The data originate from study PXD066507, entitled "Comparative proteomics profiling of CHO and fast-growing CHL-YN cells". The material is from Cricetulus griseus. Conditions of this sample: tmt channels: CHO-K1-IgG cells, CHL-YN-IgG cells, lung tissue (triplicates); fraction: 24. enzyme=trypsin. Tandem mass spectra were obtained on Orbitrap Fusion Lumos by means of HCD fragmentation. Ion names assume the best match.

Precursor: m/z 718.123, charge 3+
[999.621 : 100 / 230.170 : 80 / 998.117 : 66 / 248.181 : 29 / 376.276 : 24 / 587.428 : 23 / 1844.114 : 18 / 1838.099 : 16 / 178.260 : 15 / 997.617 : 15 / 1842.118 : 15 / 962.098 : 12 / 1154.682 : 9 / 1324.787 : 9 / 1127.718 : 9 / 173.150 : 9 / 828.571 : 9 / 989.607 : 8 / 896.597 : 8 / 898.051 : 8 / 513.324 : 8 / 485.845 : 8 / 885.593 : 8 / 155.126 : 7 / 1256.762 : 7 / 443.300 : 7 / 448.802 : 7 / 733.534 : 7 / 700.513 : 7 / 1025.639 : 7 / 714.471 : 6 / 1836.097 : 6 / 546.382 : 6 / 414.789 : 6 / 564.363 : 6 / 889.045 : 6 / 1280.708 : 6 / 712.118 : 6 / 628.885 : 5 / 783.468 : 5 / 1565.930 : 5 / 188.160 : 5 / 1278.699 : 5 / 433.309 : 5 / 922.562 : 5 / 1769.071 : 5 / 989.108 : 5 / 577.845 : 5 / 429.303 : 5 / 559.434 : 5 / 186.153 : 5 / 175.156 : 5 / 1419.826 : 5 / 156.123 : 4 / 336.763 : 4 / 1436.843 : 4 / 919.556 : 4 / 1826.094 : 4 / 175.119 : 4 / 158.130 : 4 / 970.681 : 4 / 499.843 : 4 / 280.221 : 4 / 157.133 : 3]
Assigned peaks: intact tag at 230.170, y1 at 376.276, b1 at 587.428, y5 at 1154.682, y7 at 1324.787, b6 at 1127.718, b3 at 828.571, y3 at 896.597, y4^2+ at 513.324, b4 at 885.593, b7 at 1256.762, b4^2+ at 443.300, y3^2+ at 448.802, y2 at 733.534, b2 at 700.513, y4 at 1025.639, b3^2+ at 414.789, b6^2+ at 564.363, b9^2+ at 889.045, precursor-18^3+ at 712.118, b7^2+ at 628.885, y9^2+ at 783.468, y9 at 1565.930, y5^2+ at 577.845, a1 at 559.434, b8 at 1419.826, b5^2+ at 499.843
Top hit: (tmt)-K(tmt)IQGIEEYK(tmt)K(tmt) (confidence 99%)
Modifications: a TMT 6/10/11-plex tag on the N-terminus, a TMT 6/10/11-plex tag on K1, a TMT 6/10/11-plex tag on K9 and a TMT 6/10/11-plex tag on K10
Calculated monoisotopic mass: 2151.3439 Da
Explained intensity: 40%
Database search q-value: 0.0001
Precursor neutral mass: 2151.347 Da
Order not shown by the fragments: none